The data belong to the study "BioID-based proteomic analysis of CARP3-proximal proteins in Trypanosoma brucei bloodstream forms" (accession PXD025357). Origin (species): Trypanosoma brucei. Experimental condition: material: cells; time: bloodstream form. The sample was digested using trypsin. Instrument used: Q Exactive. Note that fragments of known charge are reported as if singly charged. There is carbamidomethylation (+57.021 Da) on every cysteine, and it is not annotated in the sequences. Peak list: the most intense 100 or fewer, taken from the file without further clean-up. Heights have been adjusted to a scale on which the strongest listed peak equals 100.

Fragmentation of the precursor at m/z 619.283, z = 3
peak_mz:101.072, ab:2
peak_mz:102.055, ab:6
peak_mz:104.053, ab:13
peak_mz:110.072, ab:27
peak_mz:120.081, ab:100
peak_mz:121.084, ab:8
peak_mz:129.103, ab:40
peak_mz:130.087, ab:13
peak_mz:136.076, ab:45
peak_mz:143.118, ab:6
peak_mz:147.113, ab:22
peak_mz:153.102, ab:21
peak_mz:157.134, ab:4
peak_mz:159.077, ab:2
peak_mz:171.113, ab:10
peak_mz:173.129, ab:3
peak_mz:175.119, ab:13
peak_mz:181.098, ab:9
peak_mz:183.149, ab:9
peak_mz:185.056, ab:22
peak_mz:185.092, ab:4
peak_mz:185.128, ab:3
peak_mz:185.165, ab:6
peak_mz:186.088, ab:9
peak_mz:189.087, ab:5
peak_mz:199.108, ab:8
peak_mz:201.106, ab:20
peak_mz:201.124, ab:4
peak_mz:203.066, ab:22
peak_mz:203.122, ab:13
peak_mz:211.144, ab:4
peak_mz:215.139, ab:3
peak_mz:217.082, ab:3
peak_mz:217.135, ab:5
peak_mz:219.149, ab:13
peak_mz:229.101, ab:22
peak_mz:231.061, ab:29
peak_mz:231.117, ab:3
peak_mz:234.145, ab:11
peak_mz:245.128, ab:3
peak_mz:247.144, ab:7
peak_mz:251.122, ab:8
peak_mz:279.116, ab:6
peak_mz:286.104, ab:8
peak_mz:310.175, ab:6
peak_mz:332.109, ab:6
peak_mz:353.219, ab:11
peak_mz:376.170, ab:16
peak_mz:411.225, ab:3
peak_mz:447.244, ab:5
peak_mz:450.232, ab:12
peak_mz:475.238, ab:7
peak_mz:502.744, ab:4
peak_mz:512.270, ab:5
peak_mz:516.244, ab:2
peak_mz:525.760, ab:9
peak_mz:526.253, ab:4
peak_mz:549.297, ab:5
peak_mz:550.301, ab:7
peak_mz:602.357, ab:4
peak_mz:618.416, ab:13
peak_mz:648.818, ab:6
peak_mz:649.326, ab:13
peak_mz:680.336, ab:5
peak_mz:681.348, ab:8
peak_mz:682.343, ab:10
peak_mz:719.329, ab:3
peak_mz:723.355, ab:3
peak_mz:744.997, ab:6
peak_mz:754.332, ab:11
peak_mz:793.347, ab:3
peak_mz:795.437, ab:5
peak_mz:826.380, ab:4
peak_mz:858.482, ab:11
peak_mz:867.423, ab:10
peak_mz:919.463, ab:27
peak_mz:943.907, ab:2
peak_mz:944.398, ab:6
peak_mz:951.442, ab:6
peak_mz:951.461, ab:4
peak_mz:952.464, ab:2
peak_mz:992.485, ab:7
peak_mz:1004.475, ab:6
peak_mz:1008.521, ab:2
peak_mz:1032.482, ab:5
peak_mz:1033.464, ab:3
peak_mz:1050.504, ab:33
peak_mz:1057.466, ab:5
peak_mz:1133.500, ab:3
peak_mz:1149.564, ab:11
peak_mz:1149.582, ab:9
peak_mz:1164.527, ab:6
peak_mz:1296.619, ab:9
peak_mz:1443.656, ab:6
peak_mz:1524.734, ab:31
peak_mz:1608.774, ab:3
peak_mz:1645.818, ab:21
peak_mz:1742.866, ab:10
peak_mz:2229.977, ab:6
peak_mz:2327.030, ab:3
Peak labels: 147.11 (y1 +K), 310.18 (y2 +Y), 411.23 (y3 +T), 512.27 (y4 +T), 649.33 (y5 +H), 919.46 (y8 +GVN), 1050.50 (y9 +M), 525.76 (y9 2+), 1149.56 (y10 +V), 1296.62 (y11 +F), 648.82 (y11 2+), 1524.73 (y13 +PM), 231.06 (b2 +DD), 332.11 (b3 +T), 129.10 (y1-H2O), 130.09 (y1-NH3), 1032.48 (y9-H2O), 1033.46 (y9-NH3), 1608.77 (y14-NH3), 203.07 (a2), 171.11 (int. TP-CO), 181.10 (int. TP-H2O), 189.09 (int. DT-CO), 199.11 (int. TP), 201.11 (int. PM-CO), 203.12 (int. VM-CO), 217.08 (int. DT), 219.15 (int. FV-CO), 229.10 (int. PM), 231.12 (int. VM), 247.14 (int. FV), 251.12 (int. MF-CO), 279.12 (int. MF), 376.17 (int. PMF), 475.24 (int. PMFV), 104.05 (imm(M)), 110.07 (imm(H)), 120.08 (imm(F)), 136.08 (imm(Y)), 121.08 (imm(F) isotope)
ID: DDTPMFVMGVNHTTYK (confidence 99%)
Cleavages seen: 11 of 15 | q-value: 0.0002 | Source protein: Glyceraldehyde-3-phosphate dehydrogenase, cytosolic (P10097) | Position in protein: 125-140 | Taxon: Trypanosoma brucei | Neutral mass: 1854.827 Da